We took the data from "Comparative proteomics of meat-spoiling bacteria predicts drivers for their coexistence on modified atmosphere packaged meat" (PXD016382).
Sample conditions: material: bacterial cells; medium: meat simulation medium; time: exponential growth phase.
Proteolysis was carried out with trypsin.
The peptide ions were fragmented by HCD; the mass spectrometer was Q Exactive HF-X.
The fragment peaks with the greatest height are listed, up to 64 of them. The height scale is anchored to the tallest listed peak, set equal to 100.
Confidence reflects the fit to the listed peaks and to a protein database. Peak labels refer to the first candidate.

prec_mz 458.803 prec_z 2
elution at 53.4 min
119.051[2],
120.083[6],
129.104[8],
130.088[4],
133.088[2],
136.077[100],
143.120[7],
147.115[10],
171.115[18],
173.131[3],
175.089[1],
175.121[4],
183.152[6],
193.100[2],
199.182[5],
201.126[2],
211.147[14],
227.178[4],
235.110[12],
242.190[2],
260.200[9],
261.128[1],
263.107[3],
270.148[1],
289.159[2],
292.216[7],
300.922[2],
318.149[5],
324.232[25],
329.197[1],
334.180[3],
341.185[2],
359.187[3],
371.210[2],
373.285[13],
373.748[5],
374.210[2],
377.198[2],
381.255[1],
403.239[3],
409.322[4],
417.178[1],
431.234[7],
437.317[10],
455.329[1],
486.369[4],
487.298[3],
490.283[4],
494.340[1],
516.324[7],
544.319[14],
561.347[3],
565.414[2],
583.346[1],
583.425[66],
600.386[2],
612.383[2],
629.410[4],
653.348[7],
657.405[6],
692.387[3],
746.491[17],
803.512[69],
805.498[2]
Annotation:
129.104  y(1)-H2O
130.088  y(1)-NH3
136.077  immonium Y
143.120  a(2)
147.115  y(1)
171.115  b(2)
183.152  int(PL-CO)
199.182  int(LL-CO)
211.147  int(PL)
227.178  int(LL)
242.190  y(2)-H2O
260.200  y(2)
261.128  int(YP)
292.216  y(5)++
318.149  int(GYP)
324.232  int(PLL)
334.180  b(3)
373.285  y(3)
373.748  y(6)++
374.210  int(YPL)
403.239  a(4)
431.234  b(4)
437.317  int(PLLL)
486.369  y(4)
487.298  int(YPLL)
516.324  a(5)
544.319  b(5)
583.425  y(5)
629.410  a(6)
657.405  b(6)
746.491  y(6)
803.512  y(7)
Candidate peptides:
- IGYPLLLK: almost certain
Share of listed intensity explained: 84%
Observed mass: 915.591 Da
Order not shown by the fragments: none